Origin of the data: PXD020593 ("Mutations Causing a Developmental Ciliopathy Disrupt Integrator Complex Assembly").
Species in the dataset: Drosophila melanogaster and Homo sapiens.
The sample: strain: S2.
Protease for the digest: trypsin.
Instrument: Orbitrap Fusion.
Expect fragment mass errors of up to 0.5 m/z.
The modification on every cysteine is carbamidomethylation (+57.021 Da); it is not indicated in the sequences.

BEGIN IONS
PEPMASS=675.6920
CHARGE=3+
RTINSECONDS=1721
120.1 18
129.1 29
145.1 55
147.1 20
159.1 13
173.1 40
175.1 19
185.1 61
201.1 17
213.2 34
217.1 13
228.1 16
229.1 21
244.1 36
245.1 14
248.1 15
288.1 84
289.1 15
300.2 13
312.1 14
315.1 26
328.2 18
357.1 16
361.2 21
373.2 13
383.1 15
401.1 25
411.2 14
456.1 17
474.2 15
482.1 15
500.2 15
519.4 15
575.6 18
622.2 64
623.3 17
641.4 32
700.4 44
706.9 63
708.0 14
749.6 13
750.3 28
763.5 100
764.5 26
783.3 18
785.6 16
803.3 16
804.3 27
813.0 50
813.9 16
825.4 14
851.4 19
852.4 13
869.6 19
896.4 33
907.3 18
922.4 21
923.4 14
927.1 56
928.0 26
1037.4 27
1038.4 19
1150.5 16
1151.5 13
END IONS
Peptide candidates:
#1 TADLVLMMLDATKPNVHR (confidence 99%)
Chemical formula: C87H149N25O26S2
Calculated mass: 2024.0547 Da
Mass error: -0.3 ppm
Matched intensity: 54%
Backbone bonds with an ion: 15 of 17
Source protein: AT06125p (Dmel\CG6195, Q9VDV2)
Location: 138-155
Taxon: Drosophila melanogaster
Observed mass: 2024.054 Da
Peak labels: 763.5: y(13)++; 288.1: b(3)+; 622.2: y(5)+; 706.9: y(12)++; 927.1: y(16)++; 145.1: a(2)+; 813.0: y(14)++; 173.1: b(2)+; 641.4: y(11)++; 750.3: y(6)+; 1037.4: y(9)+; 401.1: b(4)+; 922.4: y(8)+; 1038.4: y(9)+ isotope; 869.6: y(15)++; 175.1: y(1)+; 851.4: y(7)+; 623.3: y(5)+ isotope; 1150.5: y(10)+; 383.1: b(4)-H2O+; 482.1: b(5)-H2O+; 500.2: b(5)+; 519.4: y(9)++; 923.4: y(8)+ isotope; 411.2: y(3)+; 312.1: y(2)+; 1151.5: y(10)+ isotope; 852.4: y(7)+ isotope